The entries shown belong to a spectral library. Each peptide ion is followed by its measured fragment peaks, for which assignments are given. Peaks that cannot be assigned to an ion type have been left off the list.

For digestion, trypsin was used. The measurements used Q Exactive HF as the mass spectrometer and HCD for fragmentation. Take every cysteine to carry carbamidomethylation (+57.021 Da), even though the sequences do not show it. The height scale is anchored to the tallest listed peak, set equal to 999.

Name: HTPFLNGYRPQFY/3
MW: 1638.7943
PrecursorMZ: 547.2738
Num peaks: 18
182.081 597 y1
211.120 155 a2
217.133 50 int(PF-CO)
226.121 65 int(PQ)
239.115 999 b2
245.129 68 int(PF)
329.150 182 y2
465.227 98 b4-H2O
483.237 435 b4
554.260 50 y4
578.311 129 b5-H2O
596.321 97 b5
647.329 235 b11-H2O(2+)
656.333 70 b11(2+)
710.364 113 b6
873.432 81 y6
930.449 271 b8
1044.493 195 y8
Match probability: 99%